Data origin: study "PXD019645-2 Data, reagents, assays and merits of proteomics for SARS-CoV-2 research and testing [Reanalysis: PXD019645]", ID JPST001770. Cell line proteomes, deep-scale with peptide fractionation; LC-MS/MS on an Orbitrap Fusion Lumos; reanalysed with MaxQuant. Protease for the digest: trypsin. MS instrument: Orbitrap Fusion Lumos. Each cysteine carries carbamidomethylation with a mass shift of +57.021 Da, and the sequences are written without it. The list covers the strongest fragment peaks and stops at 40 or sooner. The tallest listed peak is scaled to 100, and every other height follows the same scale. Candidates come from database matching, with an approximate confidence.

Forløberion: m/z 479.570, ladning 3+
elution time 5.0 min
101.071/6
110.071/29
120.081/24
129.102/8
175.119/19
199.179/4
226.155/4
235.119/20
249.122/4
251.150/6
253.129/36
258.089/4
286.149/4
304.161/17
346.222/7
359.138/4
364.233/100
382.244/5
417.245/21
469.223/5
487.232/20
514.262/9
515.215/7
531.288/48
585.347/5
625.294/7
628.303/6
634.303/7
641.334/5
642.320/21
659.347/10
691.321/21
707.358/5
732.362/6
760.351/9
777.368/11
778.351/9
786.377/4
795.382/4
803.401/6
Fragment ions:
y1 +R: 175.119
y2 +E: 304.161
y3 +L: 417.245
y4 +N: 531.288
y5 +Q: 659.347
y7 +GS: 803.401
b2 +KP: 226.155
b4 +CT: 487.232
b5 +F: 634.303
b6 +G: 691.321
b7 +S: 778.351
y2-H2O: 286.149
y4-NH3: 514.262
y5-H2O: 641.334
y5-NH3: 642.320
y7-NH3: 786.377
b4-H2O: 469.223
int. TF: 249.122
int. PC: 258.089
int. PCT: 359.138
Q immonium: 101.071
F immonium: 120.081
Putative peptide: KPCTFGSQNLER - 0.99
Formula: C60H97N19O20S
Theoretical neutral mass: 1435.6878 Da
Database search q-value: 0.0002
Residues whose order the peaks leave open: K1-P2, C3-T4